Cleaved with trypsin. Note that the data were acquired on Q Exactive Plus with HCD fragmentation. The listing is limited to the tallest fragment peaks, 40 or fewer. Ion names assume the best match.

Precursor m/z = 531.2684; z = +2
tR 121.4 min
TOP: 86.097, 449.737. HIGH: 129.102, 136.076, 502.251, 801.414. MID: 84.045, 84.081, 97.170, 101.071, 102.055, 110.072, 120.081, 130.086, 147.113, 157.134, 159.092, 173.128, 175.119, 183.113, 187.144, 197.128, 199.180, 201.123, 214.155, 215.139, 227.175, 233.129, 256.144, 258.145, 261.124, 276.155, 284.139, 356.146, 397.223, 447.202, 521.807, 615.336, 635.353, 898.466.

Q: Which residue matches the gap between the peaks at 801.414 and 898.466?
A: It works out to 97.052, which fits proline (P) (residue mass 97.053).

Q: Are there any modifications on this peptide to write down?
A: No, nothing to report.

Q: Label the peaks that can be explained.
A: y1+ +K at 147.113 | y2+ +E at 276.155 | y4+ +PE at 502.251 | y5+ +I at 615.336 | y6+ +W at 801.414 | y7+ +P at 898.466 | y7++ at 449.737 | b2+ +YP at 261.124 | b3+ +W at 447.202 | y1-H2O+ at 129.102 | y1-NH3+ at 130.086 | y2-H2O+ at 258.145 | a2+ at 233.129 | int(PW-CO) at 256.144 | int(PW) at 284.139 | int(PEE) at 356.146 | int(PWI) at 397.223 | E-H2O immonium at 84.045 | K-NH3 immonium at 84.081 | L/I immonium at 86.097 | E immonium at 102.055 | Y immonium at 136.076 | W immonium at 159.092

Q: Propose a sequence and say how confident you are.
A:
* YPWIPEEK (confident)

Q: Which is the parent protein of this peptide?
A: LD32453p (Q4QQB8), residues 947 to 954 (shared; other genes: 1).

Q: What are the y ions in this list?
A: y1, y2, y4, y5, y6 and y7.